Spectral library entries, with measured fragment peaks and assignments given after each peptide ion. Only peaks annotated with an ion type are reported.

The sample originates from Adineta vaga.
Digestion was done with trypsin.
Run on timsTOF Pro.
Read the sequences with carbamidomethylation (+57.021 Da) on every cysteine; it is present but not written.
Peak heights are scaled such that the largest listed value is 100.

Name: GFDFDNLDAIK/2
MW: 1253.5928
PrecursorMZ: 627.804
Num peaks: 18
260.197 6 y2
263.103 5 internal FD
320.124 21 b3
331.236 14 y3
343.161 7 internal DNL
377.148 10 internal FDN
414.199 7 internal NLDA
446.262 22 y4
458.189 5 internal DNLD
559.346 14 y5
582.217 5 b5
619.288 6 precursor-NH3++
673.388 40 y6
788.412 100 y7
918.456 9 y8-NH3
935.482 66 y8
1032.497 7 y9-H2O
1050.511 83 y9
Confidence: 0.99

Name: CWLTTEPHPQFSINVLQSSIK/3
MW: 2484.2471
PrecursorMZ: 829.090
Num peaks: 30
319.122 56 a2
329.106 3 b2-H2O
347.118 40 b2
432.207 7 a3
460.202 37 b3
561.252 20 b4
562.322 4 y5
625.782 4 b10++
626.281 5 b10++ isotope
644.291 7 b5-H2O
675.404 5 y6
730.909 8 y13++
742.831 3 b12++
773.331 7 b6-H2O
774.475 4 y7
791.342 9 b6
823.090 19 precursor-H2O+++
823.423 55 precursor-NH3+++
847.968 30 y15++
888.513 6 y8
903.978 3 y16-NH3++
912.487 3 y16++
963.015 20 y17++
963.510 31 y17++ isotope
1005.028 6 y18-NH3++
1013.537 78 y18++
1025.449 6 b8
1061.567 5 y19-NH3++
1070.076 100 y19++
1163.114 5 y20++
Confidence: 0.99

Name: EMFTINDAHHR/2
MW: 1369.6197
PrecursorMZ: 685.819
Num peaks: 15
390.143 8 b3-H2O
432.214 8 y3-NH3
449.238 13 y3
491.196 18 b4-H2O
509.206 17 b4
520.273 22 y4
555.778 43 y9++
622.289 15 b5
635.305 35 y5
676.814 58 precursor-H2O++
749.344 100 y6
862.427 49 y7
963.476 53 y8
1059.467 11 b9
1110.542 32 y9
Confidence: 0.99